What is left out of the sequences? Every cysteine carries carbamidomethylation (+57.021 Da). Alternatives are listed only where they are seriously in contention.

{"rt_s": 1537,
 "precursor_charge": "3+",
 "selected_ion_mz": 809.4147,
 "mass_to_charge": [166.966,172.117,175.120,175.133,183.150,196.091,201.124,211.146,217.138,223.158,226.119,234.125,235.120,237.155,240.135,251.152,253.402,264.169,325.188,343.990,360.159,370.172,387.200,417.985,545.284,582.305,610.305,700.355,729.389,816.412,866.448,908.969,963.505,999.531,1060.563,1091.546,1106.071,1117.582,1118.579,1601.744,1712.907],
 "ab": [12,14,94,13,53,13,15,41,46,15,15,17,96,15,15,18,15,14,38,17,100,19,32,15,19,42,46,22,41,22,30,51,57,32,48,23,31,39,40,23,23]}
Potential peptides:
1) MIDLHPHLNTHGPPHTLQPDR (prob. 99%)
Formula: C106H164N34O30S; Theoretical neutral mass: 2425.2073 Da; Backbone bonds with an ion: 10 of 20; Order taken from the database: M1-I2, L4-H5, P6-H11, T16-Q18, P19-D20
What each peak is:
175.120,y1+
217.138,a2+
223.158,int(LH-CO)
226.119,int(QP)
235.120,int(HP)
251.152,int(LH)
360.159,b3+
370.172,y3-NH3+
387.200,y3+
582.305,a5+
610.305,b5+
700.355,int(PHLNTH)
729.389,y6+
866.448,y7+
908.969,y16++
963.505,y8+
1060.563,y9+
1091.546,y19++
1117.582,y10+
1118.579,y10+ M+1

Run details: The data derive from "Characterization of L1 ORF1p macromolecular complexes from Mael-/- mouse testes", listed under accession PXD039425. The analysed material came from Mus musculus. Anti-ORF1p antibody on Dynabeads M-270 Epoxy, testis extracts; beads dissolved in SDS/DTT, in-solution trypsin digestion, desalting; nanoLC (UltiMate 3000, PicoFrit C18, 3-36% acetonitrile) on Q Exactive; Proteome Discoverer SEQUEST, PSM counts. Sample details: strain: C57BL/6; material: testis extract; genotype: Mael knockout; time: 3 months of age; treatment: anti-ORF1p immunoprecipitation; rnase treatment: none. Digestion was done with trypsin. Tandem mass spectra were obtained on Q Exactive by means of HCD fragmentation.